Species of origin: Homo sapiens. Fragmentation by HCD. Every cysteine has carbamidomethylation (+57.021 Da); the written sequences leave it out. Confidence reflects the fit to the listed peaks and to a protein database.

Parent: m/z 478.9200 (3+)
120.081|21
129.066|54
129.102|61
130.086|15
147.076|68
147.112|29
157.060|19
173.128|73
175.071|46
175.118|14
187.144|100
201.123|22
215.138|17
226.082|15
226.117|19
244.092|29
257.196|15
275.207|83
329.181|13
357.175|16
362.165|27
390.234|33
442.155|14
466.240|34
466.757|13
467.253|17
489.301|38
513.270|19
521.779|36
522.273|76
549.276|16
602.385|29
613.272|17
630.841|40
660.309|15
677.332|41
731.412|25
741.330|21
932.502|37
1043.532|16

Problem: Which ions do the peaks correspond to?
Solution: 147.112 is y1 +K, 275.207 is y2 +K, 390.234 is y3 +D, 489.301 is y4 +V, 602.385 is y5 +L, 932.502 is y8 +SNE, 466.757 is y8^2+, 630.841 is y11^2+ +SLQ, 175.071 is b2 +SS, 129.102 is y1-H2O, 130.086 is y1-NH3, 257.196 is y2-H2O, 1043.532 is y9-NH3, 521.779 is y9-H2O^2+, 522.273 is y9-NH3^2+, 157.060 is b2-H2O, 244.092 is b3-H2O, 357.175 is b4-H2O, 147.076 is a2, 173.128 is internal SL-CO, 201.123 is internal SL, 329.181 is internal SLQ

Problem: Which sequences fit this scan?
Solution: SSSLQSNELVDKK (0.99)

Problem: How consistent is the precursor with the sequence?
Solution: We calculate m/z 478.9193, so the error is +1.4 ppm.